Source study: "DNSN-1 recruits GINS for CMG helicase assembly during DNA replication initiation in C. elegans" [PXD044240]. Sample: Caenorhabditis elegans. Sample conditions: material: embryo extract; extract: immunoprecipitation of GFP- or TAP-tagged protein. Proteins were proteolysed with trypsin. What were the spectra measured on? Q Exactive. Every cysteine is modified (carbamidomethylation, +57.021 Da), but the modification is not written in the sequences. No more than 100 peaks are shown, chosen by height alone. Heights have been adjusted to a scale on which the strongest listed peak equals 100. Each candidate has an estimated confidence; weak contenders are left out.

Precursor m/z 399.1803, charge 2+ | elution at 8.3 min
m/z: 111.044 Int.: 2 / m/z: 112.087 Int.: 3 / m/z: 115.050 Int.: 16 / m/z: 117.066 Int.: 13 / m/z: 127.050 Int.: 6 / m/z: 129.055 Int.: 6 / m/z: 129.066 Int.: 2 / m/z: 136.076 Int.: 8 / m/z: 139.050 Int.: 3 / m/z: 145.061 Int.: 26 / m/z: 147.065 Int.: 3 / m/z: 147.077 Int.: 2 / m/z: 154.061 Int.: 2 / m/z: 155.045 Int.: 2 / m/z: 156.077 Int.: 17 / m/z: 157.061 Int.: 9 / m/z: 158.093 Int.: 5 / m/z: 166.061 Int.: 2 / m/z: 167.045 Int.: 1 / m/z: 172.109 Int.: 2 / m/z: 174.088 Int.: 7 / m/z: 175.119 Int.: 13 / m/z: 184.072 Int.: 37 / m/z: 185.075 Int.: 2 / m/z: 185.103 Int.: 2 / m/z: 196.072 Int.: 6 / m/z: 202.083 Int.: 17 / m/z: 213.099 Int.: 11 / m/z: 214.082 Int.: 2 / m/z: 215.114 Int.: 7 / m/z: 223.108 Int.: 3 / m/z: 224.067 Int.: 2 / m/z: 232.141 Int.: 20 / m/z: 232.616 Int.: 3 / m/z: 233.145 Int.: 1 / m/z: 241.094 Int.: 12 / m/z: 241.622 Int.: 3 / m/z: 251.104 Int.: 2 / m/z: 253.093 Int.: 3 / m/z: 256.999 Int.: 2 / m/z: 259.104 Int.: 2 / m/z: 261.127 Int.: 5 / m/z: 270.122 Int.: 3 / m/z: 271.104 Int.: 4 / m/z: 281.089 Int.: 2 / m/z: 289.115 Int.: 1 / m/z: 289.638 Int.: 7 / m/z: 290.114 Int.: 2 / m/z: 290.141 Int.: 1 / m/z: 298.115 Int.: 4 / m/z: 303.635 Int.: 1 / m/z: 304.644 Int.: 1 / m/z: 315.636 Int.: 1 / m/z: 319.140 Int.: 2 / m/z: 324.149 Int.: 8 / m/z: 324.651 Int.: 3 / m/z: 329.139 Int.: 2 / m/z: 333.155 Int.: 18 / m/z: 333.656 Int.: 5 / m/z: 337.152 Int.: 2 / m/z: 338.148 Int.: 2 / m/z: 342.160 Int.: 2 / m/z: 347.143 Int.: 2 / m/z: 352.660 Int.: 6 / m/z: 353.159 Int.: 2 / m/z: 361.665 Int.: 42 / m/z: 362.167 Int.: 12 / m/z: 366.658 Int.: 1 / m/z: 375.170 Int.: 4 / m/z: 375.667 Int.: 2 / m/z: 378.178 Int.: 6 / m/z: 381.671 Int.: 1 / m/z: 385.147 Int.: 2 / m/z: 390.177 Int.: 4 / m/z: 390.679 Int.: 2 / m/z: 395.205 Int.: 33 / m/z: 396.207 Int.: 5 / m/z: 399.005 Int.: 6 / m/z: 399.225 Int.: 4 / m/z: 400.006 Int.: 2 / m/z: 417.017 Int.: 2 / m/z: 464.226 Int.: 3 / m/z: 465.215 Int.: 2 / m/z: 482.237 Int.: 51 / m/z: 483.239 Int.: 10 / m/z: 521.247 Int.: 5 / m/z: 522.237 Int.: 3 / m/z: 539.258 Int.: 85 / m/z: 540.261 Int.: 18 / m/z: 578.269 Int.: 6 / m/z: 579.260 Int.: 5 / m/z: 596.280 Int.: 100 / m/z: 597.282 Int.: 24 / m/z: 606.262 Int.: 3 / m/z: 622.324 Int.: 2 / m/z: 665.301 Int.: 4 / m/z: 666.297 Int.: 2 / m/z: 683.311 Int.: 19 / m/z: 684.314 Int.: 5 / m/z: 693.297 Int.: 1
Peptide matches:
1) GGSGGSYGR	99%
PTMs: none
Elemental formula: C31H48N12O13
Precursor error: -0.4 ppm
Bonds covered: 7 of 8
Protein's organism: Homo sapiens
Measured neutral mass: 796.346 Da
Order taken from the database: none
Marked peaks: [(596.280, "y6"), (539.258, "y5"), (482.237, "y4"), (361.665, "y8-H2O^2"), (184.072, "b3-H2O"), (395.205, "y3"), (145.061, "internal-GS"), (597.282, "y6 M+1"), (232.141, "y2"), (683.311, "y7"), (540.261, "y5 M+1"), (333.155, "y7-H2O^2"), (202.083, "b3"), (115.050, "b2"), (117.066, "internal-GS-CO"), (175.119, "y1"), (362.167, "y8-H2O^2 M+1"), (241.094, "b4-H2O"), (483.239, "y4 M+1"), (136.076, "imm. Y"), (174.088, "a3"), (215.114, "y2-NH3"), (289.638, "y6-H2O^2"), (127.050, "internal-GS-H2O"), (578.269, "y6-H2O"), (378.178, "y3-NH3"), (261.127, "y5-H2O^2"), (158.093, "y1-NH3"), (521.247, "y5-H2O"), (396.207, "y3 M+1"), (684.314, "y7 M+1"), (333.656, "y7-H2O^2 M+1"), (390.177, "parent-H2O^2"), (665.301, "y7-H2O"), (298.115, "b5-H2O"), (232.616, "y4-H2O^2"), (522.237, "y5-NH3"), (223.108, "internal-SY-CO"), (464.226, "y4-H2O"), (241.622, "y4^2"), (112.087, "imm. R-NH3"), (185.075, "b3-H2O M+1"), (259.104, "b4"), (342.160, "y7^2"), (390.679, "parent-H2O^2 M+1"), (385.147, "b6-H2O"), (251.104, "internal-SY"), (290.141, "y6-H2O^2 M+1"), (289.115, "internal-SGGS"), (233.145, "y2 M+1")]